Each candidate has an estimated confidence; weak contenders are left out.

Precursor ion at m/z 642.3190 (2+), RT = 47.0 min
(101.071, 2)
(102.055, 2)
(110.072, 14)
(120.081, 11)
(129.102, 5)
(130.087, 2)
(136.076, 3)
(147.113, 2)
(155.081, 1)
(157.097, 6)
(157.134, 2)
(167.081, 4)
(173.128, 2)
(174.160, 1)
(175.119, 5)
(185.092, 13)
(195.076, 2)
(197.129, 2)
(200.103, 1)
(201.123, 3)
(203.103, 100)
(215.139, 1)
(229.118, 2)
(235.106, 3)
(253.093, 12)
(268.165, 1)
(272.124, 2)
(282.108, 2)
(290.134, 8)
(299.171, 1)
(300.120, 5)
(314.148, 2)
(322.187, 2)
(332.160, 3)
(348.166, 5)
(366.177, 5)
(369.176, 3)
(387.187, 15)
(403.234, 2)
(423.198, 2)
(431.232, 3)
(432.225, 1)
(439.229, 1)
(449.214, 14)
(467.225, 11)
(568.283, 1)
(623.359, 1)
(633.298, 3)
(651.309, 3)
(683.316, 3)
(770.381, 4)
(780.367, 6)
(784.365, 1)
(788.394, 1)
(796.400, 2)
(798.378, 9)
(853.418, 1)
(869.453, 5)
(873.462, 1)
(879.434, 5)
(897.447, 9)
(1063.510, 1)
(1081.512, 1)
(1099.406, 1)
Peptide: HDLTPSFVPSPS
How sure: firm, 99%
Error: +3.2 ppm | Bond coverage: 8 of 11 | Precursor neutral mass: 1282.623 Da
Explained peaks: 110.072 = imm. H, 120.081 = imm. F, 185.092 = y2-H2O, 197.129 = internal VP, 201.123 = internal DL-CO, 203.103 = y2, 215.139 = internal LT, 229.118 = internal DL, 235.106 = internal SF, 253.093 = b2, 272.124 = y3-H2O, 290.134 = y3, 314.148 = internal PSF-H2O, 332.160 = internal PSF, 348.166 = b3-H2O, 366.177 = b3, 369.176 = y4-H2O, 387.187 = y4, 431.232 = internal PSFV, 439.229 = a4, 449.214 = b4-H2O, 467.225 = b4, 633.298 = b6-H2O, 651.309 = b6, 770.381 = a7, 780.367 = b7-H2O, 798.378 = b7, 869.453 = a8, 879.434 = b8-H2O, 897.447 = b8

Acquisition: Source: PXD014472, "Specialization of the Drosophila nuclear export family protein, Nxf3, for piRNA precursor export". Sample from Drosophila melanogaster. Sample conditions: strain: w1118; material: ovary; genotype: wild type (control); time: 3-5 days old; treatment: Nxf3 immunoprecipitation; extract: anti-Nxf3 immunoprecipitate, on-bead trypsin digest. The proteins underwent trypsin digestion. Instrument used: Q Exactive HF. Fragmentation used: HCD.